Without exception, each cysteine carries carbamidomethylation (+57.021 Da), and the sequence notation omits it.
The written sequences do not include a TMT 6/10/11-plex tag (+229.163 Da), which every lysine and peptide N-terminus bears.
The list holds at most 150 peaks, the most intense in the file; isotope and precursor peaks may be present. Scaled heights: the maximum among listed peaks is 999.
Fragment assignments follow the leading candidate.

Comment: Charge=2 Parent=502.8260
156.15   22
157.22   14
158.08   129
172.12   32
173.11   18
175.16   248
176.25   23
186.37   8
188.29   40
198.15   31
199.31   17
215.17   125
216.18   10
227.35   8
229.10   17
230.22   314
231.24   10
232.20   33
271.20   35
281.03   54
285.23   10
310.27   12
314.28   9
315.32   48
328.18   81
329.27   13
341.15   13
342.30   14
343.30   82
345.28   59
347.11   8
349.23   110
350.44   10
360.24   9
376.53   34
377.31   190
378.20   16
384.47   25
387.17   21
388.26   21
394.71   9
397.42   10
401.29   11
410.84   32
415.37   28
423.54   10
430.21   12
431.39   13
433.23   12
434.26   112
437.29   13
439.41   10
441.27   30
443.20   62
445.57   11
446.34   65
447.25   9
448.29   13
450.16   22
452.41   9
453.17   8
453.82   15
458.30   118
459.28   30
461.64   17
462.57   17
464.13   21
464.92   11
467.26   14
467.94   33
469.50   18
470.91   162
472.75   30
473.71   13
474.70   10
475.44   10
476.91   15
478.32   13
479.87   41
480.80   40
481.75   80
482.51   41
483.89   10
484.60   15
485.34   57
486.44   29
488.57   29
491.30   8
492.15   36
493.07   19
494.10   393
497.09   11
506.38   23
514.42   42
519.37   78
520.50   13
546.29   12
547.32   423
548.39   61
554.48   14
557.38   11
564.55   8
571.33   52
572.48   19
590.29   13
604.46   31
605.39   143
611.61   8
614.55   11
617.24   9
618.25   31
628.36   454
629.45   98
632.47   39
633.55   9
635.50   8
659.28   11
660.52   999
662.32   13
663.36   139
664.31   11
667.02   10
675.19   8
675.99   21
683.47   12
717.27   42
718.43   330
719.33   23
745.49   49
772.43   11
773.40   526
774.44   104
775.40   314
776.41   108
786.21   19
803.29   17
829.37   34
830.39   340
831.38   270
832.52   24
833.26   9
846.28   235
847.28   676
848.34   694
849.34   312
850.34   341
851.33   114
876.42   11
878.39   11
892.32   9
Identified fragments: 175.16 -> y1; 232.20 -> y2; 345.28 -> y3; 458.30 -> y4; 571.33 -> y5; 628.36 -> y6; 377.31 -> b1; 434.26 -> b2; 547.32 -> b3; 660.52 -> b4; 773.40 -> b5; 830.39 -> b6; 158.08 -> y1-17; 215.17 -> y2-17; 328.18 -> y3-17; 441.27 -> y4-17; 349.23 -> a1; 519.37 -> a3; 494.10 -> precursor-18^2; 378.20 -> b1 iso1; 459.28 -> y4 iso1; 548.39 -> b3 iso1; 572.48 -> y5 iso1; 629.45 -> y6 iso1; 774.44 -> b5 iso1
Proposed sequence: FGILIGR (prob. 0.99)
Modified residues: only the fixed ones; Monoisotopic mass: 1003.6381 Da; Precursor mass error: -0.7 ppm; Cleavages seen: 6 of 6; Source protein: Proline-, glutamic acid- and leucine-rich protein 1 (PELP1, Q8IZL8); Taxon: Homo sapiens; Measured neutral mass: 1003.637 Da; Residues whose order the peaks leave open: none

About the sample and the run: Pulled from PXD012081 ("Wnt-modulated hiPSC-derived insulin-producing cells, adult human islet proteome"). Sample organism: Homo sapiens. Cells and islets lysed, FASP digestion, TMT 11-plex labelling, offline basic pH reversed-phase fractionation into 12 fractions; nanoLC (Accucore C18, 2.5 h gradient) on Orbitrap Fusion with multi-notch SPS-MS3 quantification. Experimental condition: run type: fraction series; material: hiPSC-derived pancreatic endocrine cells and adult pancreatic islets (mixed in TMT pool); extract: basic pH reversed-phase peptide fraction. Cleavage enzyme: trypsin. Data were collected with CID fragmentation on Orbitrap Fusion. Fragments were measured at unit resolution, so match them within 0.5 m/z.